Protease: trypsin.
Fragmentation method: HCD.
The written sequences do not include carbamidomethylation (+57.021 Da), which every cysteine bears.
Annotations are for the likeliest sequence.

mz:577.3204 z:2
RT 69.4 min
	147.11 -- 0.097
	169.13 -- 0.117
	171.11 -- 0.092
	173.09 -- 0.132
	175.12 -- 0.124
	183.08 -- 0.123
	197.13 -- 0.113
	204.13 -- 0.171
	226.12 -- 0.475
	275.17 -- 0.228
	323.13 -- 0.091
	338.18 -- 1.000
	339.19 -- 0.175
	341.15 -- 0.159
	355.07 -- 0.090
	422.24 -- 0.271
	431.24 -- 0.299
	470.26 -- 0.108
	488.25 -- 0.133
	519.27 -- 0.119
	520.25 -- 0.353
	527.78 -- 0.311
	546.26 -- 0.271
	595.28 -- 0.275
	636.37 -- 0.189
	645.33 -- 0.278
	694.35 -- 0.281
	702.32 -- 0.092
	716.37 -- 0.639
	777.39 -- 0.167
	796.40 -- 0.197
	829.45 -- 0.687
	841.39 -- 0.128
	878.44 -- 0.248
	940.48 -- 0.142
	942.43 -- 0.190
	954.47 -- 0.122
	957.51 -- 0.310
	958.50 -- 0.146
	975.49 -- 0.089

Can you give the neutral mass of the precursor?
It comes to 1152.626 Da, via (m/z − 1.00728) × 2.

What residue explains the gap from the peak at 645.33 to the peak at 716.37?
A difference of 71.04 is observed; it matches alanine (A), residue mass 71.04.

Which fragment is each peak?
175.12 -> y1, 431.24 -> y4, 546.26 -> y5, 645.33 -> y6, 716.37 -> y7, 829.45 -> y8, 957.51 -> y9, 527.78 -> y10 2+, 197.13 -> b2, 940.48 -> y9-NH3, 470.26 -> y9-H2O 2+, 519.27 -> y10-NH3 2+, 169.13 -> a2

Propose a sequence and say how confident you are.
VPQLAVDAQGR [99%]
Further peaks fit a co-eluting peptide: EAGTCTIFAGK (2+), giving 147.11 -> y1, 204.13 -> y2, 275.17 -> y3, 422.24 -> y4, 636.37 -> y6, 796.40 -> y7, 954.47 -> y9